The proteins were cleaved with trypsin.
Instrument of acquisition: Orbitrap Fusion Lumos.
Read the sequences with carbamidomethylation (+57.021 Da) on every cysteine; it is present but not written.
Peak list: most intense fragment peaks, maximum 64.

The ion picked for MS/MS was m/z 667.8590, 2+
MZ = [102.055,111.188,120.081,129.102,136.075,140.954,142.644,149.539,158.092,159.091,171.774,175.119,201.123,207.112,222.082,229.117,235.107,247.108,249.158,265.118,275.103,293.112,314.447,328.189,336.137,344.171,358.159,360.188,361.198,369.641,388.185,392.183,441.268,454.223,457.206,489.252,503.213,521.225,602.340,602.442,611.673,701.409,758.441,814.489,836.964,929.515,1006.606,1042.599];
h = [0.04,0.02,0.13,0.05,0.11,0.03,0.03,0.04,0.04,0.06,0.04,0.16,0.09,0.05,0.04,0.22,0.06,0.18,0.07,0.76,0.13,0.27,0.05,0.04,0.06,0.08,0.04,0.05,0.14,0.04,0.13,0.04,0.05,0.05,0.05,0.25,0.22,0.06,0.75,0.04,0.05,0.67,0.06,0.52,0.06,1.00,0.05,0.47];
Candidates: {"EYIDLVIQWR": "99%"}
Modifications: none; Elemental formula: C63H95N15O17; Calculated mass: 1333.7030 Da; Cleavages seen: 8 of 9; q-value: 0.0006; Order taken from the database: E1-Y2
Annotation:
mz,ion
102.06,a1
136.08,Y immonium
158.09,y1-NH3
159.09,W immonium
175.12,y1
201.12,int(ID-CO)
229.12,int(ID)
265.12,a2
275.10,b2-H2O
293.11,b2
344.17,y2-NH3
361.20,y2
388.19,b3-H2O
392.18,int(YID)
441.27,int(IDLV)
489.25,y3
503.21,b4-H2O
521.23,b4
602.34,y4
701.41,y5
814.49,y6
929.52,y7
1042.60,y8